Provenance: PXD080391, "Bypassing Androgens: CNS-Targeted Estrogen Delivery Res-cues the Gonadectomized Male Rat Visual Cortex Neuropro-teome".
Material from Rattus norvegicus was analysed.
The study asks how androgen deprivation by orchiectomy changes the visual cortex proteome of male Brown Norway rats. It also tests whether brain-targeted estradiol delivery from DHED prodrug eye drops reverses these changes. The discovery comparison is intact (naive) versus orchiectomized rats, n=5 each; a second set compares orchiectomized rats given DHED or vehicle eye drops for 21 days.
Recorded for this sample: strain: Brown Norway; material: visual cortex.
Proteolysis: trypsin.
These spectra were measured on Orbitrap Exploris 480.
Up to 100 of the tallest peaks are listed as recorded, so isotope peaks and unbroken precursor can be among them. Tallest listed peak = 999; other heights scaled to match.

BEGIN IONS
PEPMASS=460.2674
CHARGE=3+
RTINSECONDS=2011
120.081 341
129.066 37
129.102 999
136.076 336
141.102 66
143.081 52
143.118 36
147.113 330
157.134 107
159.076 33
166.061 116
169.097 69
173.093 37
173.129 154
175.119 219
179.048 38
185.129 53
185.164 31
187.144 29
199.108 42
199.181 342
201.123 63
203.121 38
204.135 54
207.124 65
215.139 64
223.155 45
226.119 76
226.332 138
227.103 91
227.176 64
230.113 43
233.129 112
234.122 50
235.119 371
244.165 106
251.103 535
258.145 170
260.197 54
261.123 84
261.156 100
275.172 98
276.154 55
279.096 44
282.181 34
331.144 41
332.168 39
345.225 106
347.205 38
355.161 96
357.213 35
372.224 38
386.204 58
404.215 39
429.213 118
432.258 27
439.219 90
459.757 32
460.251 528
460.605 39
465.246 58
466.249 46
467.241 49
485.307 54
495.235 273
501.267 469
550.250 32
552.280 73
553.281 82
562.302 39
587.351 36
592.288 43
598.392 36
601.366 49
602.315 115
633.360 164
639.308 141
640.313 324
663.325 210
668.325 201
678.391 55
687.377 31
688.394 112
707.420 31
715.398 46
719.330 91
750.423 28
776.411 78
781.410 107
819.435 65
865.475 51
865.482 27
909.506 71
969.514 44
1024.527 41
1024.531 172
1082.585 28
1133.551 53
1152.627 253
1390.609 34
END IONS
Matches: {"LLKDKITQYEK": "firm, 99%"}
Mass error: -4.6 ppm | Share of listed intensity explained: 32% | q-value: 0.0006 | Source protein: Eukaryotic translation initiation factor 3 subunit J (Eif3j, A0JPM9) | Position in protein: 163-173 | Protein's organism: Rattus norvegicus | Precursor neutral mass: 1377.780 Da
Explained peaks:
  129.102 y1-H2O
  136.076 imm Y
  147.113 y1
  199.181 a2
  227.176 b2
  258.145 y2-H2O
  276.154 y2
  357.213 int(LKD)
  372.224 int(KDK)
  439.219 y3
  485.307 int(LKDK)
  550.250 y4-NH3
  598.392 b5
  633.360 y10 2+
  668.325 y5
  781.410 y6
  909.506 y7
  1024.531 y8
  1152.627 y9
Further peaks fit a co-eluting peptide: PHPYPALTPEQK (3+), giving b2 235.119, y2 275.172, y3 404.215, b4 495.235, y4 501.267, b5 592.288, y5 602.315, b6 663.325, y6 715.398, b7 776.411